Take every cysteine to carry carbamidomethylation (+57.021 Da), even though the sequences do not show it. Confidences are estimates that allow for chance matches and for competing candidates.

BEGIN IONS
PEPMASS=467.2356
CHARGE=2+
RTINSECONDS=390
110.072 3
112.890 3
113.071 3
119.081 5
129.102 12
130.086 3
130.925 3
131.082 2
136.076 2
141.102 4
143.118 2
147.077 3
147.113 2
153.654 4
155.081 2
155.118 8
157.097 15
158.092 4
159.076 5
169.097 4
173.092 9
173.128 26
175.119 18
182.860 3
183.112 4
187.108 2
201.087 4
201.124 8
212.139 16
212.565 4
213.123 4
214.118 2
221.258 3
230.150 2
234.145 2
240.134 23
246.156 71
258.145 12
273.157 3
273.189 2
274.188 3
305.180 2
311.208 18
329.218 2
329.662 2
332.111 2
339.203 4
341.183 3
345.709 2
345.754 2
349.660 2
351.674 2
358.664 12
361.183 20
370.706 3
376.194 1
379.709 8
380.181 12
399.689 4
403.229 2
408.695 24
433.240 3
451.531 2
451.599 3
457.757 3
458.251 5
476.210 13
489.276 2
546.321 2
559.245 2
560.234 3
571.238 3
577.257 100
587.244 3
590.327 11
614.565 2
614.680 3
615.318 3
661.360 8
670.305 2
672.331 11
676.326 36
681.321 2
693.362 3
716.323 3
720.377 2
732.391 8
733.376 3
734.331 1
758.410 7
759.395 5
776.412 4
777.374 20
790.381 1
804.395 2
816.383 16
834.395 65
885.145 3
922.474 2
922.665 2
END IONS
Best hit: VGTVTDDAR, 0.99
Modified residues: none
Elemental formula: C37H64N12O16
From protein: Large ribosomal subunit protein eL18B (RPL18B, P0CX50)
Location: 84-92
Organism: Saccharomyces cerevisiae
Measured neutral mass: 932.457 Da
Cleavage: one end was not made by the enzyme
Assigned peaks: 175.119 (y(1)) | 246.156 (y(2)) | 361.183 (y(3)) | 476.210 (y(4)) | 577.257 (y(5)) | 676.326 (y(6)) | 777.374 (y(7)) | 834.395 (y(8)) | 157.097 (b(2)) | 258.145 (b(3)) | 158.092 (y(1)-NH3) | 559.245 (y(5)-H2O) | 560.234 (y(5)-NH3) | 329.662 (y(6)-H2O^2+) | 380.181 (y(7)-H2O^2+) | 816.383 (y(8)-H2O) | 408.695 (y(8)-H2O^2+) | 240.134 (b(3)-H2O) | 339.203 (b(4)-H2O) | 670.305 (b(7)-H2O) | 129.102 (a(2)) | 230.150 (a(3)) | 131.082 (int GT-CO) | 159.076 (int GT) | 173.128 (int TV-CO) | 183.112 (int TV-H2O) | 201.124 (int TV) | 332.111 (int TDD)

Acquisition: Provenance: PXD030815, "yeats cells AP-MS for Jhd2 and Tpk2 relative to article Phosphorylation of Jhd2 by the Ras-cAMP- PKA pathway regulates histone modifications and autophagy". The sample under study is from Saccharomyces cerevisiae. Experimental condition: material: affinity-purified protein complexes from cell lysate; medium: YPD rich medium; time: grown to OD600 1.0; extract: anti-FLAG or IgG bead affinity purification, on-bead trypsin digest. Proteins were subjected to digestion with trypsin. Note that the data were acquired on Q Exactive HF with HCD fragmentation.